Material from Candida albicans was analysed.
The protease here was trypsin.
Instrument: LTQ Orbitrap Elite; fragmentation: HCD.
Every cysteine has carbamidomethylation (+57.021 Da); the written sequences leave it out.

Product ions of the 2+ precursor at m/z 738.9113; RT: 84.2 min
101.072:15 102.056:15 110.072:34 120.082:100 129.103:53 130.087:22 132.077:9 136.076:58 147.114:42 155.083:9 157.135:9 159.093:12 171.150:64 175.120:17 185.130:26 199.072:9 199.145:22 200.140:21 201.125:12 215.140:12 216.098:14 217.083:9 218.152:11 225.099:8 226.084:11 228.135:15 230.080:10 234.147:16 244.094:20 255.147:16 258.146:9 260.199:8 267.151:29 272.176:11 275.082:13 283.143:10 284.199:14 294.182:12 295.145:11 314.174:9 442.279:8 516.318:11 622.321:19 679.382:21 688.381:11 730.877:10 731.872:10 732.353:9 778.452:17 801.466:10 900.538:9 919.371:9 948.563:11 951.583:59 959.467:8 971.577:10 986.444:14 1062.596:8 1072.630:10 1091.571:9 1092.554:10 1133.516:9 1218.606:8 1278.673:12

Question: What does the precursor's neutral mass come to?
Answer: M = (m/z − 1.00728) × 2 = 1475.808 Da.

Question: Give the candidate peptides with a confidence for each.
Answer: VVDTNGLVYANALK - very high, 99%

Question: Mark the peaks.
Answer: y1-H2O = 129.103, y1-NH3 = 130.087, imm. Y = 136.076, y1 = 147.114, a2 = 171.150, b2 = 199.145, y2 = 260.199, b3 = 314.174, y5 = 516.318, y6 = 679.382, y7 = 778.452, y9 = 948.563, y10 = 1062.596, y12 = 1278.673
Likely interfering peptide: ENYTAVLYQHLK (2+), giving b2 = 244.094, y5 = 688.381, y6 = 801.466, y7 = 900.538, y8 = 971.577, y9 = 1072.630